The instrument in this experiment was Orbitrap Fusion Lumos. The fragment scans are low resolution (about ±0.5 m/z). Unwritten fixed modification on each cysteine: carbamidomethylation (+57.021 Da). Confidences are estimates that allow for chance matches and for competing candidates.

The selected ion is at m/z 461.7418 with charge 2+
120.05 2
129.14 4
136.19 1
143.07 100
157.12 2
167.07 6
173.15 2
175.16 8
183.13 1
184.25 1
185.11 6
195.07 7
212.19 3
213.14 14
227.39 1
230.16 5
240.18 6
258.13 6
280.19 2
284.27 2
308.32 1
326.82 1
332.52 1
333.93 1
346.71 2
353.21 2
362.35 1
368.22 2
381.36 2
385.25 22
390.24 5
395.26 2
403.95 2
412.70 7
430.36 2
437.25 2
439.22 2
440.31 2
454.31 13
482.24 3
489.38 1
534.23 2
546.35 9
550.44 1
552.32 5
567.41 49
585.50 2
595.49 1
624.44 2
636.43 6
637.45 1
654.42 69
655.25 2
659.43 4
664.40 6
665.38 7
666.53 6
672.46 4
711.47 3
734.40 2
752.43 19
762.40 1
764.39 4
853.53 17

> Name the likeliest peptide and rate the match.
LGSLPS(+79.97)IR
Confidence: 85%
Lower-ranked matches: LGSLS(+79.97)PIR (confidence 10%)

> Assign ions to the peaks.
175.16: y1
552.32: y4
665.38: y5
752.43: y6
258.13: b3
437.25: y3-H2O
454.31: y4-H3PO4
534.23: y4-H2O
567.41: y5-H3PO4
654.42: y6-H3PO4
734.40: y6-H2O
711.47: y7-H3PO4
240.18: b3-H2O
143.07: a2
230.16: a3
655.25: y6-H3PO4 isotope

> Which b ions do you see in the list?
b3.

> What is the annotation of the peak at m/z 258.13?
Peak m/z 258.13 -> b3: the first 3 residues (LGS), charge 1+.

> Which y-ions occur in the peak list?
y1, y4, y5 and y6.

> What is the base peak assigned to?
The peak at m/z 143.07 comes from a2, that is, the first 2 residues (LG), charge 1+, minus CO.